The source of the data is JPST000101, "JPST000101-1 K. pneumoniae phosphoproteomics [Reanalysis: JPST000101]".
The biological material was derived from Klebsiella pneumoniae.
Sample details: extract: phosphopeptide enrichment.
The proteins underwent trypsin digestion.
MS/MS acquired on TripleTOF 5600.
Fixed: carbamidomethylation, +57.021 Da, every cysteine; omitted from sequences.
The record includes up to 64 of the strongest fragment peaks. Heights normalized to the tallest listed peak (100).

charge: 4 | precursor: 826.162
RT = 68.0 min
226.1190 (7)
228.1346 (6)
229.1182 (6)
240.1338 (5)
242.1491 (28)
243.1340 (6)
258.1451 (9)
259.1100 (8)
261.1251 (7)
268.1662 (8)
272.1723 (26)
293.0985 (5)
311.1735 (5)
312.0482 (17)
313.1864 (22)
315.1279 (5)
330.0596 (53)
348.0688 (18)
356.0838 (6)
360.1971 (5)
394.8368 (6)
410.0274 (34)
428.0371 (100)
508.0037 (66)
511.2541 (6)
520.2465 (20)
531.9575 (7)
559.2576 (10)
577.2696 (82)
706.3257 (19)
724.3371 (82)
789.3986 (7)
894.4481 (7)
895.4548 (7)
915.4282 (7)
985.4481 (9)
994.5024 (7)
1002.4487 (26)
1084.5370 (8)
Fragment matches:
m/z 242.1491: b2
m/z 313.1864: b3
m/z 520.2465: y6
m/z 559.2576: y7-H2O
m/z 577.2696: y7
m/z 706.3257: y8-H2O
m/z 724.3371: y8
m/z 894.4481: y10
m/z 895.4548: y10 13C
Interpretation: IQALESQVSQLQAAKPSSGGFLS[Phospho]GLFGGGGSSR (outside chance, 25%) / IQALES[Phospho]QVSQLQAAKPSSGGFLSGLFGGGGSSR (outside chance, 10%) / IQALESQVS[Phospho]QLQAAKPSSGGFLSGLFGGGGSSR (outside chance, 10%) / IQALESQVSQLQAAKPS[Phospho]SGGFLSGLFGGGGSSR (outside chance, 10%)
The site of the modification is ambiguous.
Neutral mass: 3300.619 Da